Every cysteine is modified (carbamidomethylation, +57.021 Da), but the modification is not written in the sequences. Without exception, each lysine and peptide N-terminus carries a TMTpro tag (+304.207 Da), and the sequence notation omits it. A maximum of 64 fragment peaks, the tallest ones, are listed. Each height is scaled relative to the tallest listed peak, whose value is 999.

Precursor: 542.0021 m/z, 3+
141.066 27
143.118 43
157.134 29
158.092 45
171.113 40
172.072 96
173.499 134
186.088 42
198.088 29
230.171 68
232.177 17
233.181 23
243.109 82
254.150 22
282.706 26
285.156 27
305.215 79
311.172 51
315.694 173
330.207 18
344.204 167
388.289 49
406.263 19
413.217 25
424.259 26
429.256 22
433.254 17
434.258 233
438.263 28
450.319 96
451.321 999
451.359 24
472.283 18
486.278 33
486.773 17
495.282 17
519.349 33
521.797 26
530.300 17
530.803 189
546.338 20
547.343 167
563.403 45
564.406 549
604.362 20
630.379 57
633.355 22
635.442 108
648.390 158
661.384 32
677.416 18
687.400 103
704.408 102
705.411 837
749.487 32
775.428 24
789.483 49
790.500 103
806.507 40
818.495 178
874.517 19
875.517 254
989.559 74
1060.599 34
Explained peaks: 451.321 = y1+ +K; 564.406 = y2+ +L; 282.706 = y2++; 635.442 = y3+ +A; 749.487 = y4+ +N; 806.507 = y5+ +G; 434.258 = b1+ +E; 547.343 = b2+ +L; 648.390 = b3+ +T; 705.411 = b4+ +G; 818.495 = b5+ +L; 875.517 = b6+ +G; 989.559 = b7+ +N; 1060.599 = b8+ +A; 789.483 = y5-NH3+; 630.379 = b3-H2O+; 687.400 = b4-H2O+; 406.263 = a1+; 519.349 = a2+; 677.416 = a4+; 790.500 = a5+; 143.118 = internal GL-CO; 158.092 = internal NA-CO; 171.113 = internal GL; 172.072 = internal GN; 186.088 = internal NA; 243.109 = internal GNA; 285.156 = internal LGN; 305.215 = intact tag
Proposed sequence: ELTGLGNALK (almost certain, 99%)
PTMs: only the fixed ones; Molecular formula: C60[13C]14H128N14[15N]4O21; Calculated monoisotopic mass: 1622.9853 Da; Share of listed intensity explained: 73%; Backbone bonds with an ion: 9 of 9; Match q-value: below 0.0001; Observed mass: 1622.984 Da; Residues the ladder does not order: none

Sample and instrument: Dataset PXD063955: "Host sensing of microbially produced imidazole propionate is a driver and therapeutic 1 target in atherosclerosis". Organism(s): Mus musculus. Enzyme: trypsin. Spectra from Orbitrap Fusion, fragmentation method HCD.